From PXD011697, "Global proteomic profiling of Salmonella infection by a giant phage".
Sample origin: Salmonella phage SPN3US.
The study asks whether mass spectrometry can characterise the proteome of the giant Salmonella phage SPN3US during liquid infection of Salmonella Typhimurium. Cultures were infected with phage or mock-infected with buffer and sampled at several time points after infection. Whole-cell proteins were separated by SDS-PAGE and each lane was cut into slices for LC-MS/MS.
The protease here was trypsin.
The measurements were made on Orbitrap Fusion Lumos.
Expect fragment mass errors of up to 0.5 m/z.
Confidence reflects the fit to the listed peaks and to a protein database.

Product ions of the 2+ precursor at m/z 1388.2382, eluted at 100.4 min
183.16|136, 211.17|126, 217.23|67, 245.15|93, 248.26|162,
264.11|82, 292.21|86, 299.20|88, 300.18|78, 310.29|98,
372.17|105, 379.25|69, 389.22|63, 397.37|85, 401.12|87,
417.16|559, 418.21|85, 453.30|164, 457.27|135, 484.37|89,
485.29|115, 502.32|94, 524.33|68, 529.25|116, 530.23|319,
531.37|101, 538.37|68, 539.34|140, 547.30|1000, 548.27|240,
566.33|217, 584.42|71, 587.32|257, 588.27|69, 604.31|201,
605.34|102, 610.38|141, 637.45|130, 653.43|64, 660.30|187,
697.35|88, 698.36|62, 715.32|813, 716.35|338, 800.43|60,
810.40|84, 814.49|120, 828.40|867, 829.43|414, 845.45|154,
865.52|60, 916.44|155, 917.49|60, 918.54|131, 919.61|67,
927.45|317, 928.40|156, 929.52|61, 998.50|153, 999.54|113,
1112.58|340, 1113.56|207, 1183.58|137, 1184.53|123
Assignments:
mz,ion
248.26,y2
547.30,y5
660.30,y6
845.45,y8
916.44,y9
1112.58,y11
1183.58,y12
245.15,b2
417.16,b4
530.23,b5
587.32,b6
715.32,b7
828.40,b8
927.45,b9
998.50,b10
529.25,y5-H2O
697.35,b7-H2O
810.40,b8-H2O
217.23,a2
389.22,a4
502.32,a5
800.43,a8
418.21,b4 13C
531.37,b5 13C
548.27,y5 13C
588.27,b6 13C
716.35,b7 13C
829.43,b8 13C
917.49,y9 13C
928.40,b9 13C
999.54,b10 13C
1113.56,y11 13C
1184.53,y12 13C
Hits:
1. (+26)-FAGDLGQLVAAQNPALAPVAGQIPSDTK: high, 90%
Calculated mass: 2774.4603 Da | Mass error: +0.6 ppm | Share of listed intensity explained: 71% | Bond coverage: 15 of 27 | Precursor neutral mass: 2774.462 Da